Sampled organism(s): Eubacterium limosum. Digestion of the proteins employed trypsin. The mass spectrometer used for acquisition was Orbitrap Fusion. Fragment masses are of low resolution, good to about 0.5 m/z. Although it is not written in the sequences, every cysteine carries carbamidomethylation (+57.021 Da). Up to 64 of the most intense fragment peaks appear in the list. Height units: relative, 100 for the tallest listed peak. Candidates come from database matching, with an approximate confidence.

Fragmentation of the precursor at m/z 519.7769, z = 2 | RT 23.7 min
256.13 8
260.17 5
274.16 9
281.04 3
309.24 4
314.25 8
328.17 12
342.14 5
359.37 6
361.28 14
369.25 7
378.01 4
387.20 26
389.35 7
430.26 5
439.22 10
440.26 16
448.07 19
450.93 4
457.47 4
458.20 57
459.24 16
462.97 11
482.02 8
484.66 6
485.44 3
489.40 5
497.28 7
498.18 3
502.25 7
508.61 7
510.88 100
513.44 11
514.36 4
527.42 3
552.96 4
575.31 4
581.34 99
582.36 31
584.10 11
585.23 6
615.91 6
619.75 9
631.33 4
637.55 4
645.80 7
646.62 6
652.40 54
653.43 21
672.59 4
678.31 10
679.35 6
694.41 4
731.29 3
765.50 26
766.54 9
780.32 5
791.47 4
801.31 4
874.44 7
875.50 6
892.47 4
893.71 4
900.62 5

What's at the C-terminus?
It is lysine (K).

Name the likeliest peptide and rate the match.
#1 GSELAGYTIK, probability 99%

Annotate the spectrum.
* 256.13 = b3-H2O
* 260.17 = y2
* 274.16 = b3
* 361.28 = y3
* 369.25 = b4-H2O
* 387.20 = b4
* 430.26 = a5
* 440.26 = b5-H2O
* 448.07 = y8++
* 458.20 = b5
* 459.24 = b5 M+1
* 497.28 = b6-H2O
* 510.88 = parent-H2O++
* 581.34 = y5
* 582.36 = y5 M+1
* 652.40 = y6
* 653.43 = y6 M+1
* 678.31 = b7
* 679.35 = b7 M+1
* 765.50 = y7
* 766.54 = y7 M+1
* 874.44 = b9-H2O
* 892.47 = b9

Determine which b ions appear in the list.
b3, b4, b5, b7 and b9.

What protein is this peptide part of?
Ion-translocating oxidoreductase complex subunit G (rnfG, A0ABT5UPW6), residues 95 to 104.